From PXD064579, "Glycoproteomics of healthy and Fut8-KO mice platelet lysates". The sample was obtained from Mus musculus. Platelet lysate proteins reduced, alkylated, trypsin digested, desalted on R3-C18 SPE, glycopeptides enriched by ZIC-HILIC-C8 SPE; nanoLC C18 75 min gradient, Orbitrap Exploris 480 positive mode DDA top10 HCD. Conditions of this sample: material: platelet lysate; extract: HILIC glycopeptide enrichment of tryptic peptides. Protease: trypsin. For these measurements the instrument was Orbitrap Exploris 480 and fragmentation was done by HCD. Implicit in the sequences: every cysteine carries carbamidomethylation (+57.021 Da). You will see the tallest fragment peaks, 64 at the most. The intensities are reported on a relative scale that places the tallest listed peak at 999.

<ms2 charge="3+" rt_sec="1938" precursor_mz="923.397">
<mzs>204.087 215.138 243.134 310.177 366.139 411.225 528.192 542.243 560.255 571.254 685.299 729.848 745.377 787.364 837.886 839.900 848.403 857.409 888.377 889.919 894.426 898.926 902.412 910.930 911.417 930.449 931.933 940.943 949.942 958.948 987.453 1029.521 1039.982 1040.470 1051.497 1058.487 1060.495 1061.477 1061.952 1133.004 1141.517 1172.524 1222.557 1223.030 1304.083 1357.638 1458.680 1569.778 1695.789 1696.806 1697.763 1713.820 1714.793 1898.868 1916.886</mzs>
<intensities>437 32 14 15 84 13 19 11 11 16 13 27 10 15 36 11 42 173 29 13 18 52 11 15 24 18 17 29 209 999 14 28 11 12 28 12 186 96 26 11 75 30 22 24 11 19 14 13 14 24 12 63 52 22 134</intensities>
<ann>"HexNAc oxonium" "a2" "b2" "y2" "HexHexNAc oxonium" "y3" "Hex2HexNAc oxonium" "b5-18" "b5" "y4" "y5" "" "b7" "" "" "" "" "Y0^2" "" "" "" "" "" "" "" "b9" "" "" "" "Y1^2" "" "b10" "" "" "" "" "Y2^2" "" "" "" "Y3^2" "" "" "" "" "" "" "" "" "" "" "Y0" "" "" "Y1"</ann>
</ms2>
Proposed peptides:
* ELTDTGKNAVN[Glycan:HexNAc2Hex4]CTYK (90%)
Modified residues: an N-glycan of composition HexNAc2Hex4 on N11 | Formula: C111H182N22O57S | Calculated monoisotopic mass: 2767.1740 Da | Cleavages seen: 8 of 14 | Observed mass: 2767.169 Da